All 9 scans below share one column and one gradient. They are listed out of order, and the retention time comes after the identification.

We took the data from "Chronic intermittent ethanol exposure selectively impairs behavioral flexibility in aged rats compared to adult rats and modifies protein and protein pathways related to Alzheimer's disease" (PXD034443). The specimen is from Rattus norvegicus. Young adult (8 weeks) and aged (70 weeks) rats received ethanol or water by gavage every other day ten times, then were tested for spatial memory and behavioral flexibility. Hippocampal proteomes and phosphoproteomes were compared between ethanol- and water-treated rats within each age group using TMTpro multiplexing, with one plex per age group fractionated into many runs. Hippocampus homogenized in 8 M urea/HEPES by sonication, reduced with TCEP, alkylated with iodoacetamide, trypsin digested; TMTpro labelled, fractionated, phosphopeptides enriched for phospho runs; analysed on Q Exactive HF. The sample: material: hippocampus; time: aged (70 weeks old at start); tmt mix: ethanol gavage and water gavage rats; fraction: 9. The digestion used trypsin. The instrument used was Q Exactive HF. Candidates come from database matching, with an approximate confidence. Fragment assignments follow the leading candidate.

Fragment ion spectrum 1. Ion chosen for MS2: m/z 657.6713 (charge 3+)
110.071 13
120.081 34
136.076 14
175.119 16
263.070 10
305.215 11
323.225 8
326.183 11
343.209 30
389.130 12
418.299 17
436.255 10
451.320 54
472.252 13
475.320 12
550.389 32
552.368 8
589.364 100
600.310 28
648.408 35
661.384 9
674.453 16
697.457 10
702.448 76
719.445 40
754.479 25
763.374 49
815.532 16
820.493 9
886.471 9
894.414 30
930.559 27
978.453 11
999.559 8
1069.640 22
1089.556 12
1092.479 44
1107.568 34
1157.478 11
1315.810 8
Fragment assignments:
175.119	y1
343.209	y3
472.252	y4
600.310	y5
763.374	y6
894.414	y7
418.299	b1
475.320	b2
589.364	b3
702.448	b4
815.532	b5
930.559	b6
326.183	y3-NH3
1092.479	y9-CH4SO
674.453	a4
263.070	int. DM[Oxidation]
136.076	Imm-Y
305.215	intact tag
Candidate: [TMTpro]-LGNLLDM[Oxidation]MYQEPAR
P(correct): 0.95
Eluted at 87.3 min

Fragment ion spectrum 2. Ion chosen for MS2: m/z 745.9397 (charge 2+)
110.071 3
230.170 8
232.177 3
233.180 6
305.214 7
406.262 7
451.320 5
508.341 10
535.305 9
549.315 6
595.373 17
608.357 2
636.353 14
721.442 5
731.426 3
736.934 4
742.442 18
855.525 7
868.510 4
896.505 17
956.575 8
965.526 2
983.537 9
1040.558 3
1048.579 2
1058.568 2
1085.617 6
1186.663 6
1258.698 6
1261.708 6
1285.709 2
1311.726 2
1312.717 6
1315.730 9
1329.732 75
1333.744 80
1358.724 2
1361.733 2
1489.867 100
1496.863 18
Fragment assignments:
451.320	y1
508.341	y2
595.373	y3
742.442	y4
855.525	y5
956.575	y6
1085.617	y7
406.262	b1
535.305	b2
636.353	b3
896.505	b5
983.537	b6
1040.558	b7
731.426	b4-H2O
965.526	b6-H2O
608.357	a3
868.510	a5
736.934	p-H2O^2
305.214	intact tag
Candidate: [TMTpro]-TETLFSGK[TMTpro]
P(correct): 0.99
Eluted at 59.4 min

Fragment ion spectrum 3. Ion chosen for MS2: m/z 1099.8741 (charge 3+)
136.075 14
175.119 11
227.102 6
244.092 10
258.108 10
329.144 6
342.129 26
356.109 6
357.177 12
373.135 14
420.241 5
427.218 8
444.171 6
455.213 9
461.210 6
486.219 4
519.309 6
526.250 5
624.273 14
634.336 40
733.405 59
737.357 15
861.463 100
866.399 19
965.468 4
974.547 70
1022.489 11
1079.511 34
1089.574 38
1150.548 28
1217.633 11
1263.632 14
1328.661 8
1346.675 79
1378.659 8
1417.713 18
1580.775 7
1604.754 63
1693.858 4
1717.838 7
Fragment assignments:
175.119	y1
461.210	y4
624.273	y5
737.357	y6
866.399	y7
965.468	y8
1022.489	y9
1079.511	y10
1150.548	y11
1263.632	y12
1378.659	y13
1604.754	y15
1717.838	y16
420.241	b1
519.309	b2
634.336	b3
733.405	b4
861.463	b5
974.547	b6
1089.574	b7
1217.633	b8
1346.675	b9
1417.713	b10
1580.775	b11
1693.858	b12
1328.661	b9-H2O
227.102	int. PE
244.092	int. DQ
258.108	int. QE
329.144	int. QEA
342.129	int. PED
357.177	int. QID
373.135	int. DQE
444.171	int. DQEA
455.213	int. LPED
486.219	int. IDQE
526.250	int. PEDIA
136.075	Imm-Y
Candidate: [TMTpro]-DVDVQIDQEAYLPEDIAGGVEIYNGDR
P(correct): 0.99
Eluted at 93.9 min

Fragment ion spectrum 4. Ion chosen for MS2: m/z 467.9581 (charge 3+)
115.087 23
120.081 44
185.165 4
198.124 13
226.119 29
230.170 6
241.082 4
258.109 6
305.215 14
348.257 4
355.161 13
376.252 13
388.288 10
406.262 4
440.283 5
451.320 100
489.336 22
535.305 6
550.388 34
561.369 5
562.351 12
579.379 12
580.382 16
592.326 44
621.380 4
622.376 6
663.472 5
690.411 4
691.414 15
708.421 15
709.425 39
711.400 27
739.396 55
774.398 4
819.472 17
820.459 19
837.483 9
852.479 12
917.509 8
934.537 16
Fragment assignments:
451.320	y1
550.388	y2
663.472	y3
406.262	b1
535.305	b2
592.326	b3
739.396	b4
852.479	b5
711.400	a4
120.081	Imm-F
305.215	intact tag
Candidate: [TMTpro]-TEGFLVK[TMTpro]
P(correct): 0.99
Eluted at 63.4 min

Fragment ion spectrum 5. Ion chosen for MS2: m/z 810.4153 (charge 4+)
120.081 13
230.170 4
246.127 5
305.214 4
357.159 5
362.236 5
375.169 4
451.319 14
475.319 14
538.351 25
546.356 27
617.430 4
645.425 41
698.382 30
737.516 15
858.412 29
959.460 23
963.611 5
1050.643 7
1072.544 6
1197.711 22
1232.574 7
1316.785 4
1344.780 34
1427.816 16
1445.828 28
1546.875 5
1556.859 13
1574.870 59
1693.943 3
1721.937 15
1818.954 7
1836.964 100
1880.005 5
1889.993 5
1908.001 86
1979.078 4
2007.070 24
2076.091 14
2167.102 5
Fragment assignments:
451.319	y1
538.351	y2
698.382	y3
858.412	y4
959.460	y5
1072.544	y6
1232.574	y7
737.516	b1
963.611	b3
1050.643	b4
1197.711	b5
1344.780	b6
1445.828	b7
1574.870	b8
1721.937	b9
1836.964	b10
1908.001	b11
2007.070	b12
2167.102	b13
1427.816	b7-H2O
1556.859	b8-H2O
1818.954	b10-H2O
1889.993	b11-H2O
1316.785	a6
1546.875	a8
1693.943	a9
1880.005	a11
1979.078	a12
357.159	int. C[Carbamidomethyl]LT-H2O
375.169	int. C[Carbamidomethyl]LT
120.081	Imm-F
305.214	intact tag
Candidate: [TMTpro]-K[TMTpro]PESFFTEFDAVC[Carbamidomethyl]LTC[Carbamidomethyl]C[Carbamidomethyl]SK[TMTpro]
P(correct): 0.99
Eluted at 85.6 min

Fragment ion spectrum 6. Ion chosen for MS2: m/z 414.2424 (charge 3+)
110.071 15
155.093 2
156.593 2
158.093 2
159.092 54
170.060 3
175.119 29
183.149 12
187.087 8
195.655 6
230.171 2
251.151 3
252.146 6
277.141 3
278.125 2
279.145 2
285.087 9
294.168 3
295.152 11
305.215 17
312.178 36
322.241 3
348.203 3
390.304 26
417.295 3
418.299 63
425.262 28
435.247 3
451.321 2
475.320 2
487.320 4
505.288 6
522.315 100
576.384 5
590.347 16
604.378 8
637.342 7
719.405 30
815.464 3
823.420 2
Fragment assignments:
175.119	y1
312.178	y2
156.593	y2^2
425.262	y3
522.315	y4
637.342	y5
823.420	y6
418.299	b1
604.378	b2
719.405	b3
158.093	y1-NH3
294.168	y2-H2O
295.152	y2-NH3
505.288	y4-NH3
390.304	a1
576.384	a2
251.151	int. IH
348.203	int. PIH
110.071	Imm-H
159.092	Imm-W
305.215	intact tag
Candidate: [TMTpro]-IWDPIHR
P(correct): 0.99
Eluted at 53.8 min

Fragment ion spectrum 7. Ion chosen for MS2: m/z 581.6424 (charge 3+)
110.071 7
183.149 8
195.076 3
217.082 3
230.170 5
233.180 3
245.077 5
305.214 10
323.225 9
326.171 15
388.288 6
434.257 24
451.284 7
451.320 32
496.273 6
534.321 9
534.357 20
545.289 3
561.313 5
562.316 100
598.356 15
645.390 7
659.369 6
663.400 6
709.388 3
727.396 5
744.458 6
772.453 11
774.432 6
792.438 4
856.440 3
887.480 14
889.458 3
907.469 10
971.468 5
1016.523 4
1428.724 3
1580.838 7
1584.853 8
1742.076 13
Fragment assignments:
451.320	y1
598.356	y2
727.396	y3
856.440	y4
971.468	y5
434.257	b1
562.316	b2
659.369	b3
772.453	b4
887.480	b5
1016.523	b6
534.357	y2-CH4SO
663.400	y3-CH4SO
709.388	y3-H2O
792.438	y4-CH4SO
907.469	y5-CH4SO
545.289	b2-NH3
534.321	a2
744.458	a4
217.082	int. DE-CO
245.077	int. DE
326.171	int. PLD
305.214	intact tag
Candidate: [TMTpro]-EQPLDEEM[Oxidation]K[TMTpro]
P(correct): 0.99
Eluted at 40.5 min

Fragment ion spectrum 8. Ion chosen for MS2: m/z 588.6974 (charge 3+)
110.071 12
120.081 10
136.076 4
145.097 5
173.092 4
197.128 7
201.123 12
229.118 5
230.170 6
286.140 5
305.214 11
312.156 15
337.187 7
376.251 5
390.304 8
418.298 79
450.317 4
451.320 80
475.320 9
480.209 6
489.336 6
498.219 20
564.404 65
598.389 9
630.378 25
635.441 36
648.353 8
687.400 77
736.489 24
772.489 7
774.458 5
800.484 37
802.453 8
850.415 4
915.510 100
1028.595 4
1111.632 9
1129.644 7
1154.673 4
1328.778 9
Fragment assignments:
451.320	y1
564.404	y2
635.441	y3
736.489	y4
418.298	b1
630.378	b3
687.400	b4
800.484	b5
915.510	b6
1028.595	b7
1129.644	b8
1328.778	y10-H2O
1111.632	b8-H2O
390.304	a1
772.489	a5
145.097	int. TA-CO
173.092	int. TA
201.123	int. LD-CO
229.118	int. LD
286.140	int. DGL
498.219	int. PDGLD
305.214	intact tag
Candidate: [TMTpro]-LPDGLDLTALK[TMTpro]
P(correct): 0.99
Eluted at 91.3 min

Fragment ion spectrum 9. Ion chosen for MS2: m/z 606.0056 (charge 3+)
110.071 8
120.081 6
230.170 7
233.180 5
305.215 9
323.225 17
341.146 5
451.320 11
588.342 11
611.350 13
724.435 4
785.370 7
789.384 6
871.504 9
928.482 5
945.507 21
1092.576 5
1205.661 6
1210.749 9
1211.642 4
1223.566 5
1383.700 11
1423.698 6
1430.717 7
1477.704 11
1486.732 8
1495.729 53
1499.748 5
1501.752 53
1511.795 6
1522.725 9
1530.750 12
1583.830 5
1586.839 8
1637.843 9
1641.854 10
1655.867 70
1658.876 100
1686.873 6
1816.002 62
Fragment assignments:
451.320	y1
611.350	y2
724.435	y3
871.504	y4
1211.642	y7
945.507	b6
1092.576	b7
1205.661	b8
588.342	b3-NH3
928.482	b6-NH3
1816.002	p
120.081	Imm-F
305.215	intact tag
Candidate: [TMTpro]-SGRPQDFIC[Carbamidomethyl]K[TMTpro]
P(correct): 0.99
Eluted at 43.9 min